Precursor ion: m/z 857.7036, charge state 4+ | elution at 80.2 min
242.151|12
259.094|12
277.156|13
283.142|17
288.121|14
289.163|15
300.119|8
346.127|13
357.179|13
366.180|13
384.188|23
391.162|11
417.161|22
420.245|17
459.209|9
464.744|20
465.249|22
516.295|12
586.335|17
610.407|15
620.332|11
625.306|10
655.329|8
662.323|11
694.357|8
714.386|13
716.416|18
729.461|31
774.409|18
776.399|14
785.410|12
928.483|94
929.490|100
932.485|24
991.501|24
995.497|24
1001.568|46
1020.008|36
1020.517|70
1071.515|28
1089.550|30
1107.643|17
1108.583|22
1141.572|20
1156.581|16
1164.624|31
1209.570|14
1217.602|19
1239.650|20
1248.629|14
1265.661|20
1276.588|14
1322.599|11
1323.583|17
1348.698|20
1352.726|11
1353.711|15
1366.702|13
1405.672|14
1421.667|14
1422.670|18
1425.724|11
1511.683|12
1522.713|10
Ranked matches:
  GPQTPSAFANVAAHSTLVLTAQTYNASPVISSVK (confidence 90%)
Theoretical neutral mass: 3426.7783 Da
Bonds covered: 9 of 33
Protein match: Msx2-interacting protein (Spen, Q62504)
Position in protein: 2845-2878
Taxon: Mus musculus
Measured neutral mass: 3426.785 Da
Residues whose order the peaks leave open: G1-Q3, P5-A12, H14-Q22, N25-S27, P28-I30, S31-K34
Fragment ions:
m/z 242.151: internal VAA
m/z 283.142: b3
m/z 357.179: internal TPSA
m/z 366.180: b4-H2O
m/z 384.188: b4
m/z 420.245: y4
m/z 516.295: y5-NH3
m/z 729.461: y7
m/z 774.409: y15-H2O^2
m/z 1001.568: y10
m/z 1108.583: y21^2
m/z 1141.572: b12
m/z 1164.624: y11
m/z 1248.629: y12-NH3
m/z 1265.661: y12

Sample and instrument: Sample: Mus musculus. Sample conditions: material: nuclear extract; extract: GFP-trap immunoprecipitate. The digest was prepared with trypsin. For these measurements the instrument was Q Exactive HF-X and fragmentation was done by HCD.